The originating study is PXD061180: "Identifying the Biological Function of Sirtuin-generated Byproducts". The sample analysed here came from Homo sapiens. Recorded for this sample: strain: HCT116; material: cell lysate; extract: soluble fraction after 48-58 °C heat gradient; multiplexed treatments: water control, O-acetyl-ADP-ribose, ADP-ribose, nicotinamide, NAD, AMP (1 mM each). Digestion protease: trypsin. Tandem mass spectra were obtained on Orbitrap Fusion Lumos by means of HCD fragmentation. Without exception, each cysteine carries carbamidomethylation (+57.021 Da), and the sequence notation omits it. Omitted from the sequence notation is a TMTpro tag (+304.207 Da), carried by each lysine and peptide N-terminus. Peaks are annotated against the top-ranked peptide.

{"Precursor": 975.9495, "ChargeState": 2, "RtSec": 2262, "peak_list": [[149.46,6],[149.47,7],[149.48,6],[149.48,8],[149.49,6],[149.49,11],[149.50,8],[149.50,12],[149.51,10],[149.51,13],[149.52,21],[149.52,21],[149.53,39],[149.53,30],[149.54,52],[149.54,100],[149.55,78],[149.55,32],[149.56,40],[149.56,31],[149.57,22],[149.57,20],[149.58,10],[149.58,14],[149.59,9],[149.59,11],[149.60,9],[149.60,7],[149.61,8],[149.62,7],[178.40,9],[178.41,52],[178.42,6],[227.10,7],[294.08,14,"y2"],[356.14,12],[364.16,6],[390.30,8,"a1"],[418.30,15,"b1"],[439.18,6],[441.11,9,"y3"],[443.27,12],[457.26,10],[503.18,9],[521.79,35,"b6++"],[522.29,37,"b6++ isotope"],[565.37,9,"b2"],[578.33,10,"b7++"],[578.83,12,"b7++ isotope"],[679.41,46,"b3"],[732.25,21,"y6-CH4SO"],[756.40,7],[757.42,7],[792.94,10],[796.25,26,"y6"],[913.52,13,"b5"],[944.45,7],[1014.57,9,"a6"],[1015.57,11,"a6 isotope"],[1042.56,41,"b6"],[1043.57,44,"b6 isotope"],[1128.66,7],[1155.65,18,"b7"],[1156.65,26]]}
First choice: IFNPHEIPEEM[Oxidation]CD
Reliability: 0.99
Share of listed intensity explained: 31%
Backbone bonds with an ion: 8 of 12
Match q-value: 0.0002
Protein match: Exportin-1 (XPO1, O14980)
Residues: 1059-1071
Protein's organism: Homo sapiens
Measured neutral mass: 1949.884 Da
Residues the ladder does not order: P4-H5, P8-E10, C12-D13